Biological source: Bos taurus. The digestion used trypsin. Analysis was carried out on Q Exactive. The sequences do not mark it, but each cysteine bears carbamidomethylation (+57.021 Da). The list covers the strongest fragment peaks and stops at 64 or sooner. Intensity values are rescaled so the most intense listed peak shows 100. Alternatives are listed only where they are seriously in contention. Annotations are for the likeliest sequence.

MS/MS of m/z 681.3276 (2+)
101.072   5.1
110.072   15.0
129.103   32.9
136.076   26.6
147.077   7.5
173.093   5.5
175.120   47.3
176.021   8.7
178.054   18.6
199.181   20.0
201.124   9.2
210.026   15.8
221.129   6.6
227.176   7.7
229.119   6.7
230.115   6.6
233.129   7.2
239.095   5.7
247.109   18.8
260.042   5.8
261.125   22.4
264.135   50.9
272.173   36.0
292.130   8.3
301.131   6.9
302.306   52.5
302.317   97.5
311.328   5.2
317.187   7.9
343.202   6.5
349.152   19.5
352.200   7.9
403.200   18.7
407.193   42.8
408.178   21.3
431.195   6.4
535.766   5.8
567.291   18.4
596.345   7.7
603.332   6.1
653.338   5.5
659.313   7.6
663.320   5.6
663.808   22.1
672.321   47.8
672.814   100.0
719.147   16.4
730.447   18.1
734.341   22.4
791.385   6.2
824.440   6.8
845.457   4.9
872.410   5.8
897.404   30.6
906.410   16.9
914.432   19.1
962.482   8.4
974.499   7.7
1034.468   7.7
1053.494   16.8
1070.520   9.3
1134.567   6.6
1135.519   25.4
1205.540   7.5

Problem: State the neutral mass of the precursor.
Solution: Taking the proton mass 1.00728 off the m/z and then multiplying by 2 gives 1360.641 Da.

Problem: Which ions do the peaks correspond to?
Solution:
175.120	y_1 +R
272.173	y_2 +P
914.432	y_6
1070.520	y_8 +GV
535.766	y_8²⁺
292.130	b_2 +QY
349.152	b_3 +G
734.341	y_5-NH3
897.404	y_6-NH3
1053.494	y_8-NH3
431.195	b_4-NH3
101.072	a_1
264.135	a_2
672.321	parent-H2O²⁺
672.814	parent-NH3²⁺
136.076	imm. Y

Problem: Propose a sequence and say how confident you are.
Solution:
1. QYGVYCYRPR (very high)

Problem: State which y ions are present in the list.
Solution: y1, y2, y6 and y8.

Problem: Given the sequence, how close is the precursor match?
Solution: The m/z should be 681.3246 in theory, so the error is +4.4 ppm.

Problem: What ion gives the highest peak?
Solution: m/z 672.814 corresponds to parent-NH3²⁺, i.e. the whole peptide after loss of ammonia.

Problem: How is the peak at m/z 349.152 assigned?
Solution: At m/z 349.152: b_3, corresponding to the first 3 residues (QYG), charge 1+.